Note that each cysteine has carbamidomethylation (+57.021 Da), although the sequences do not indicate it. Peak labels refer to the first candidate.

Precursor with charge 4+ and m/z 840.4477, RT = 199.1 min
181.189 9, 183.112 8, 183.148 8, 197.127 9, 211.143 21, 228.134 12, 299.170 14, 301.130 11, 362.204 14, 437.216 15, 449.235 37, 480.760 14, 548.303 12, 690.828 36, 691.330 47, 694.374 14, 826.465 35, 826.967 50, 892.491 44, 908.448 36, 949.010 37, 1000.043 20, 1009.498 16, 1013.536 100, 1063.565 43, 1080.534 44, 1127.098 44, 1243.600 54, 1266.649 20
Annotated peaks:
ion	m/z
y3 +TNK	362.204
y4 +S	449.235
y5 +V	548.303
y8 +CTV	908.448
b14(2+)	826.465
b16(2+) +MN	949.010
b17(2+) +E	1013.536
b19(2+) +VQ	1127.098
b14(2+) iso1	826.967
Rank 1: LIDRPIRPLFPEGFMNEVQVVCTVVSTNK
Chance of being right: 0.90
Runners-up: none
Modifications: only the fixed ones; Formula: C150H244N40O43S2; Monoisotopic mass: 3357.7577 Da; Bond coverage: 8 of 28; Protein: Polyribonucleotide nucleotidyltransferase (pnp, Q9HV59); Measured neutral mass: 3357.762 Da; Residues the ladder does not order: L1-F14, M15-N16, V18-Q19, C22-V24, T27-K29

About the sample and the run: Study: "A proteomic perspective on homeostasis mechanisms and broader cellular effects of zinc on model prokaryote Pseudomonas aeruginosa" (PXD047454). Sample: Pseudomonas aeruginosa PAO1. The protein sample was treated with trypsin for digestion. Acquisition instrument: Q Exactive.